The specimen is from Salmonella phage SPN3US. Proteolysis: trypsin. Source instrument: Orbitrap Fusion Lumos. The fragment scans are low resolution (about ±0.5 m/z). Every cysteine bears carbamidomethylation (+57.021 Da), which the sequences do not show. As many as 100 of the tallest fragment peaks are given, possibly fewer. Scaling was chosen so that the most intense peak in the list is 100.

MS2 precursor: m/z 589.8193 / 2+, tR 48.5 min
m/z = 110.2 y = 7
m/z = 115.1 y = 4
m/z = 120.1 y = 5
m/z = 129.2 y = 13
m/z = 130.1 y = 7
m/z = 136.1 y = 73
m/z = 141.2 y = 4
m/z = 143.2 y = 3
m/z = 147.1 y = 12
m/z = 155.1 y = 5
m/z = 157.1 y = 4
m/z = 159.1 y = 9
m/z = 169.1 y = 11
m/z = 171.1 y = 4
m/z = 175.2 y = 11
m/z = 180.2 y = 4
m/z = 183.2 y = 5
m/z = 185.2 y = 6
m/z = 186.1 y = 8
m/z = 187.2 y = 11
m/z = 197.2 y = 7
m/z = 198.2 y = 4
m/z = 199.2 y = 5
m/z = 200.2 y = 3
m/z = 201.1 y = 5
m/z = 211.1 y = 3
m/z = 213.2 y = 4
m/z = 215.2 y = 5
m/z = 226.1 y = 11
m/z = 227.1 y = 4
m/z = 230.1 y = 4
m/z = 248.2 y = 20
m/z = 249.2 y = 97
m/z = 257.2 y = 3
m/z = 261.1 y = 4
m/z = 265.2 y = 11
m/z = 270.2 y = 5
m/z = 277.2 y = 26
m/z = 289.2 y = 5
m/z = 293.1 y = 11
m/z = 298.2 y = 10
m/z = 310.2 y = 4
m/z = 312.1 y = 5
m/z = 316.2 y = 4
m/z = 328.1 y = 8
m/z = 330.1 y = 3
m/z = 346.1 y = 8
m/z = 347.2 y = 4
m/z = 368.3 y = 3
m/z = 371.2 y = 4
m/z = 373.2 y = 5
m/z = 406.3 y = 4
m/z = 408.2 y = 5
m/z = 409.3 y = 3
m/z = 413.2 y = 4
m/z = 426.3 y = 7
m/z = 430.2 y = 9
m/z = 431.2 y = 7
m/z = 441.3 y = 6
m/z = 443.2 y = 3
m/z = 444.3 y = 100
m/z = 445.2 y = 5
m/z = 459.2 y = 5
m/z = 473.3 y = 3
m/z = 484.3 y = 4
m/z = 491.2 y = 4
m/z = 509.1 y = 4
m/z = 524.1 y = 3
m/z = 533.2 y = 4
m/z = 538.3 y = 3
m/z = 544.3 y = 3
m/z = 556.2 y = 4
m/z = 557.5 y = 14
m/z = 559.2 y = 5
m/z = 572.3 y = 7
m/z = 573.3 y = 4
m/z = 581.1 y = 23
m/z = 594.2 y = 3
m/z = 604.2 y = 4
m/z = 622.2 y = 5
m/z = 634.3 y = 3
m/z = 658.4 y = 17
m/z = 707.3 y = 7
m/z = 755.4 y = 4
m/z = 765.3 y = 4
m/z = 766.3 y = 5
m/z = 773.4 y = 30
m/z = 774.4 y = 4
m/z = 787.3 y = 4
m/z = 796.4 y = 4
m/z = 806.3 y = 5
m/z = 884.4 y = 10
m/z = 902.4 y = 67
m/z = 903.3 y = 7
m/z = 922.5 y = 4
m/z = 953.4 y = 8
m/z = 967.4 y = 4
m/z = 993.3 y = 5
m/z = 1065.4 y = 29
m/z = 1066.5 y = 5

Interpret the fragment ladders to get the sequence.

The precursor ion at m/z 589.8193 carries charge 2+, so its neutral mass is 1177.624 Da.

Start at 19.018 (water plus a proton) and follow the y series from the C-terminus:
y1 147.1: +128.1 = K/Q
y2 248.2: +101.1 = T
y3 347.2: +99.0 = V
y4 444.3: +97.1 = P
y5 557.5: +113.2 = L/I
y6 658.4: +100.9 = T
y7 773.4: +115.0 = D
y8 902.4: +129.0 = E
y9 1065.4: +163.0 = Y
Spacing between the final y ion and MH+: 113.2 = L/I

b series, read from the N-terminus, starting from a proton (1.007):
b2 277.2: +276.2 = a gap, perhaps E + F, or E + M(+15.99), or L/I + Y
b3 406.3: +129.1 = E
b5 622.2: +215.9 = a gap, perhaps D + T, or E + S

The peptide IYEDTLPVTK is the match, with a theoretical mass of 1177.623 Da. Caveat: nothing in these steps tells L from I or K from Q.

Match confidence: confident
Peak annotations:
147.1  y1
248.2  y2
347.2  y3
444.3  y4
557.5  y5
658.4  y6
773.4  y7
902.4  y8
1065.4  y9
277.2  b2
406.3  b3
622.2  b5
129.2  y1-H2O
230.1  y2-H2O
426.3  y4-H2O
755.4  y7-H2O
884.4  y8-H2O
604.2  b5-H2O
249.2  a2
581.1  precursor-H2O++
136.1  Y immonium
445.2  y4 isotope
774.4  y7 isotope
903.3  y8 isotope
1066.5  y9 isotope